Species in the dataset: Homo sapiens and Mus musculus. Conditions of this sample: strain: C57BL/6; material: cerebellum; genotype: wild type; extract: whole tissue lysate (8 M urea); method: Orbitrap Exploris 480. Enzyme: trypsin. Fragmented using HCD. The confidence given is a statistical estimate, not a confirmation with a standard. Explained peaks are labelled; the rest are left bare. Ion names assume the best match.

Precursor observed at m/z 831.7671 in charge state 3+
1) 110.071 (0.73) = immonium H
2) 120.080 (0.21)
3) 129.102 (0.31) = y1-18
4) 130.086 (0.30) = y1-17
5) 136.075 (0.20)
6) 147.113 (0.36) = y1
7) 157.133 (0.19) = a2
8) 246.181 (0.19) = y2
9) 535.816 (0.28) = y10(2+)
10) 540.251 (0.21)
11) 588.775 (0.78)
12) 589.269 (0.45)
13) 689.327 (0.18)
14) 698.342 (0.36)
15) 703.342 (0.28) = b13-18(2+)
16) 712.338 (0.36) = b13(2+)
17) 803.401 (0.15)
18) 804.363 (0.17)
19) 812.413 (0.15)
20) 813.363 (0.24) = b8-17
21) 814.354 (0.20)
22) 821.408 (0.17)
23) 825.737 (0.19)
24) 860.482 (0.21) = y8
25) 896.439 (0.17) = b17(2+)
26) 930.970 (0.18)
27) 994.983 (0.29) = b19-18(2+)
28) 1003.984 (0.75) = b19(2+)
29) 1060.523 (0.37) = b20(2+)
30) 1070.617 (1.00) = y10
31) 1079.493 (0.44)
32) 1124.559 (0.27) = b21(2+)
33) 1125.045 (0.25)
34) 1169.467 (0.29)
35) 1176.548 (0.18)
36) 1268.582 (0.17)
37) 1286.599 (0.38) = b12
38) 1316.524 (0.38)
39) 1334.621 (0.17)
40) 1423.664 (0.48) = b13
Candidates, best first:
#1 ALCAEADRLQQSHPLSASQIQVK, probability 0.90
Molecular formula: C105H177N33O35S; Bond coverage: 8 of 22; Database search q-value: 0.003; Residues the ladder does not order: A1-S12, P14-L15, S16-A17, S18-Q19